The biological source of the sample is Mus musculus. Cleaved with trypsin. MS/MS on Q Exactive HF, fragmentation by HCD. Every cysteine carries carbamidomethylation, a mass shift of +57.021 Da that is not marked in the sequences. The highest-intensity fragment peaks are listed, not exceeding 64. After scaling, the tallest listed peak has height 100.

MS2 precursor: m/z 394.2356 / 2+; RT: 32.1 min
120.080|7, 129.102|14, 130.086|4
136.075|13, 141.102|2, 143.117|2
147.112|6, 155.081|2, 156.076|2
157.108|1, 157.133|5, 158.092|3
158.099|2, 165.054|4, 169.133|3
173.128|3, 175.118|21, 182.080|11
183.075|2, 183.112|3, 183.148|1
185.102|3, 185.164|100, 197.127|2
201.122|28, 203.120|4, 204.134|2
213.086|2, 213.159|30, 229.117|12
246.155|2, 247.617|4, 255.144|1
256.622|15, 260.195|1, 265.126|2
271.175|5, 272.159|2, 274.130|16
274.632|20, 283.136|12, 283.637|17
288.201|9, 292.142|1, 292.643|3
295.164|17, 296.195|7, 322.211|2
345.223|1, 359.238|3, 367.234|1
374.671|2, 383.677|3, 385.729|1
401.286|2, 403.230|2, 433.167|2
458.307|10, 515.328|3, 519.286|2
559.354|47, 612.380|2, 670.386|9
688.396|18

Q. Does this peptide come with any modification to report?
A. Nope.

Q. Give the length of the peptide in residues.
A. Residue count: 7.

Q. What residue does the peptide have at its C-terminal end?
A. Residue: arginine (R).

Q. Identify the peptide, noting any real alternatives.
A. VETGILR
Est. probability: 99%

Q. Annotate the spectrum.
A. y1-H2O+ (157.11); y1-NH3+ (158.09); y1+ (175.12); a2+ (201.12); b2+ (229.12); y2-NH3+ (271.18); internal-TGI (272.16); y2+ (288.20); y3+ (401.29); y4+ (458.31); y5+ (559.35); y6-H2O+ (670.39); y6+ (688.40)

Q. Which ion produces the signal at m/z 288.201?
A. m/z 288.201 is identified as y2+, representing the last 2 residues (LR), charge 1+.

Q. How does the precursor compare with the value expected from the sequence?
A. Against the calculated m/z of 394.2373, the error is -4.2 ppm.

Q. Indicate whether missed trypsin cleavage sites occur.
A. None.

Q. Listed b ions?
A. b2.